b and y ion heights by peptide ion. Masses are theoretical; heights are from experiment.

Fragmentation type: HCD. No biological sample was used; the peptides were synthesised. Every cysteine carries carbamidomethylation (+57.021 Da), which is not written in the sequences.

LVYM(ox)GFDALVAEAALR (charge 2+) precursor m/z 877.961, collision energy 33
175.119	640	y1+
213.160	344	b2+
288.203	230	y2+
359.240	70	y3+
376.223	136	b3+
430.277	145	y4+
559.320	123	y5+
630.357	426	y6+
729.425	452	y7+
842.509	356	y8+
913.547	337	y9+
1028.573	786	y10+
1175.642	240	y11+
1232.663	999	y12+
1379.699	101	y13+

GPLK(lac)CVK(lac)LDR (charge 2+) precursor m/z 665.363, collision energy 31
155.081	900	b2+
175.119	999	y1+
268.166	100	b3+
290.146	216	y2+
314.660	28	b5++
403.230	129	y3+
468.282	155	b4+
520.794	28	b8++
603.346	307	y4+
702.414	235	y5+
862.445	327	y6+
1062.561	7	y7+
1155.608	17	b9+

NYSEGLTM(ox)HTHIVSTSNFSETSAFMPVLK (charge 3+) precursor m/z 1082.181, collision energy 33
147.113	303	y1+
260.197	111	y2+
278.114	365	b2+
294.183	999	y5++
365.146	92	b3+
456.318	849	y4+
587.359	162	y5+
644.275	192	b11++
734.427	108	y6+
750.351	92	b13++
1122.586	127	y10+
1209.618	233	y11+
1356.687	104	y12+
1745.841	91	y16+

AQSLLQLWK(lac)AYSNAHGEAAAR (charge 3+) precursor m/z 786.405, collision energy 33
175.119	413	y1+
200.103	445	b2+
287.135	309	b3+
388.230	156	y4+
400.219	147	b4+
492.236	169	y10++
573.768	209	y11++
574.294	245	y6+
609.286	276	y12++
709.345	115	y13++
711.353	277	y7+
782.390	127	y8+
802.384	329	y14++
858.926	171	y15++
896.433	112	y9+
979.498	121	y17++
983.465	437	y10+
1146.529	646	y11+
1217.566	999	y12+
1374.742	263	b11+
1417.682	307	y13+
1603.761	167	y14+

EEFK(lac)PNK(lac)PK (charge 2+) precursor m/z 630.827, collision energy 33
147.113	107	y1+
244.166	286	y2+
259.092	121	b2+
328.192	16	y5++
428.250	42	y6++
444.282	85	y3+
501.785	14	y7++
558.325	47	y4+
655.377	999	y5+
855.493	112	y6+
1002.562	91	y7+

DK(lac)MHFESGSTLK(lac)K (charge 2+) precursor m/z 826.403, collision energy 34
147.113	999	y1+
316.150	469	b2+
347.229	968	y2+
447.191	227	b3+
460.313	212	y3+
561.361	139	y4+
584.250	365	b4+
731.318	230	b5+
1068.557	353	y9+
1205.616	198	y10+

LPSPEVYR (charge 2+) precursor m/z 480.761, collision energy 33
175.119	290	y1+
211.144	172	b2+
298.176	75	b3+
332.177	497	y5++
338.182	52	y2+
375.693	59	y6++
424.219	193	y7++
437.251	155	y3+
566.293	151	y4+
663.346	999	y5+
750.378	790	y6+
847.431	370	y7+

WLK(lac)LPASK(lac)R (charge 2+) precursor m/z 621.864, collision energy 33
175.119	301	y1+
300.171	98	b2+
375.235	38	y2+
500.287	360	b3+
630.357	999	y5+
743.441	318	y6+
943.557	472	y7+
1056.641	133	y8+

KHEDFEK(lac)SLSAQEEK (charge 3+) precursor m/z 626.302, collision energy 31
147.113	887	y1+
203.103	141	y3++
255.619	19	b4++
266.161	129	b2+
276.155	368	y2+
393.674	40	b6++
493.733	345	b7++
510.231	57	b4+
533.257	167	y4+
537.249	199	b8++
593.791	85	b9++
604.294	631	y5+
657.299	167	b5+
691.326	999	y6+
736.854	37	b12++
786.342	174	b6+
804.410	387	y7+
865.897	38	b14++
874.902	48	y14++
891.442	650	y8+
1073.490	170	b8+
1186.574	14	b9+
1367.669	38	y11+

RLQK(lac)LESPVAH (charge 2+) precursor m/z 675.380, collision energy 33
156.077	999	y1+
227.114	460	y2+
356.229	20	b5++
398.251	39	b3+
420.751	22	b6++
423.235	101	y4+
464.267	54	b7++
510.267	43	y5+
512.793	21	b8++
598.367	56	b4+
711.451	53	b5+
840.494	157	b6+
927.526	291	b7+
1123.647	364	b9+
1194.684	670	b10+

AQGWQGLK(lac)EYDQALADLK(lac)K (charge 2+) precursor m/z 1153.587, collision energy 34
147.113	590	y1+
200.103	892	b2+
257.124	771	b3+
347.229	999	y2+
443.204	311	b4+
460.313	755	y3+
571.262	152	b5+
575.340	621	y4+
646.377	851	y5+
741.368	228	b7+
759.461	493	y6+
830.498	284	y7+
958.557	207	y8+
1073.584	332	y9+
1236.647	346	y10+
1365.690	347	y11+
1565.806	240	y12+